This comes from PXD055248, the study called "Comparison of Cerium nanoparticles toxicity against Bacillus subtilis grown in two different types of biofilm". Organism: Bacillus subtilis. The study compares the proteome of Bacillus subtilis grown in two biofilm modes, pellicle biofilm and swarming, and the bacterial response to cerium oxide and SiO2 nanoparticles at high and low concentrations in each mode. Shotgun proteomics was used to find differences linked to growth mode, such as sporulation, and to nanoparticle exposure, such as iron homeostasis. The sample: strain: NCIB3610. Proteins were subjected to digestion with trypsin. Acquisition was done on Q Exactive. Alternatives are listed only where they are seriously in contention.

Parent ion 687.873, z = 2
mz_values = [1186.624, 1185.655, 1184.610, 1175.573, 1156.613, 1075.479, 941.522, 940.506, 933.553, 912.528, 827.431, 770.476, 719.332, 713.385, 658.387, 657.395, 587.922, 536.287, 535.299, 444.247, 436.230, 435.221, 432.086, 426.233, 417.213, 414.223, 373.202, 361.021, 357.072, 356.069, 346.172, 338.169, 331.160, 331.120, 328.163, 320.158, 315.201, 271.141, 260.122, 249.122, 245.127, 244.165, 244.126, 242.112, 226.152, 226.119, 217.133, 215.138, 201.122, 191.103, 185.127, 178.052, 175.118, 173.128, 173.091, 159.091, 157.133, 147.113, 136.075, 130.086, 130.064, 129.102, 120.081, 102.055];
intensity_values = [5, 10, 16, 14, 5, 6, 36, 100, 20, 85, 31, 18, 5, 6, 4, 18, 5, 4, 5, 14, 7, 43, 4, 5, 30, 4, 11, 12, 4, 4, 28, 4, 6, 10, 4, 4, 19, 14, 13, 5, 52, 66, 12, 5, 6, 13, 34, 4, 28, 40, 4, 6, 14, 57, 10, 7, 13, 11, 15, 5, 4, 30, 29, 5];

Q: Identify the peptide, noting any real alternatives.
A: TVENRLNIPFTA (99%)

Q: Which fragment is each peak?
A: 940.51 b8 | 912.53 a8 | 173.13 a2 | 435.22 y4 | 191.10 y2 | 827.43 b7 | 417.21 y4-18 | 120.08 Imm-F | 346.17 PFT internal | 201.12 b2 | 173.09 y2-18 | 713.39 b6 | 1156.61 y10-18 | 102.06 Imm-E | 414.22 b7^2 | 328.16 PFT-18 internal | 320.16 y3-18 | 338.17 y3

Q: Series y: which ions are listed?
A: y2, y3 and y4.

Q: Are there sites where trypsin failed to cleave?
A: The number of missed sites is 1: after R5.

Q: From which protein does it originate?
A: Protein YxeE (yxeE, P54944), residues 105 to 116.